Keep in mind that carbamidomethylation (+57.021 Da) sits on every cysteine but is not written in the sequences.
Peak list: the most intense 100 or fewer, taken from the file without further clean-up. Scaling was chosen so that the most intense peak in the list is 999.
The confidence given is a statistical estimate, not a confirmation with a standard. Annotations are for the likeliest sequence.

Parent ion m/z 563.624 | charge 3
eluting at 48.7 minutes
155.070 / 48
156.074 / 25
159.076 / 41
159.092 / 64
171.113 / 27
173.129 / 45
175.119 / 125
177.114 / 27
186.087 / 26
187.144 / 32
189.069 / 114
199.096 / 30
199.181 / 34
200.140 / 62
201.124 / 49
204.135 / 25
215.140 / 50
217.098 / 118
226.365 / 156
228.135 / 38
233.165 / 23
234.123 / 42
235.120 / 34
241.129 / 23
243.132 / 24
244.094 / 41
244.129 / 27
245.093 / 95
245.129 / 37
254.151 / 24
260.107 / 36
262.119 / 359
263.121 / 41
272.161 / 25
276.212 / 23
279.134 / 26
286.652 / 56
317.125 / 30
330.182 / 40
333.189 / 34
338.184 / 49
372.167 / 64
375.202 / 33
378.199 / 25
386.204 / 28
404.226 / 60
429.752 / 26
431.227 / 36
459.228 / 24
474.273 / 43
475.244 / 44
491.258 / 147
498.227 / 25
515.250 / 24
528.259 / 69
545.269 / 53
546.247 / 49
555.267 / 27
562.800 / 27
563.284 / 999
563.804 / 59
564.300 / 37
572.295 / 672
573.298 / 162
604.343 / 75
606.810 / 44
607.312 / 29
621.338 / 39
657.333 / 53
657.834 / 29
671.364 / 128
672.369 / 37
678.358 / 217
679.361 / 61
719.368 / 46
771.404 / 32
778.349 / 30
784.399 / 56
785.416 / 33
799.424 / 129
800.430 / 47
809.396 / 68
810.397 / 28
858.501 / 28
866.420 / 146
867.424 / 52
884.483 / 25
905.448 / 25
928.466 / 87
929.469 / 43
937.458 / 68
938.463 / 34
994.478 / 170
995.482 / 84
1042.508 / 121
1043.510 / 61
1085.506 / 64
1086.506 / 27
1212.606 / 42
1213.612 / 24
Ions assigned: imm W 159.09 | y1 175.12 | a2 199.18 | y3 333.19 | y4 404.23 | y5 491.26 | y6 604.34 | y7 719.37 | b6 784.40 | y8 905.45 | b8 1085.51 | b8 isotope 1086.51
Peptide call: ILEHYQWDLSAASR (90%)
Modified residues: none
Calculated mass: 1687.8318 Da
Share of listed intensity explained: 10%
Cleavages seen: 7 of 13
Residues the ladder does not order: I1-Q6, A12-S13
Likely interfering peptide: FNLTGLNEQVPHYR (3+), giving b2 262.12 | y2 338.18 | b3 375.20 | y3 475.24 | y4 572.30 | y5 671.36 | y6 799.42 | y7 928.47 | y8 1042.51 | y10 1212.61

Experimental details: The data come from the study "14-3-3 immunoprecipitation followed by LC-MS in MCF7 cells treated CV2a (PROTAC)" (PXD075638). Sampled organism(s): Homo sapiens. The sample was digested using trypsin. The peptide ions were fragmented by HCD; the mass spectrometer was Orbitrap Exploris 480.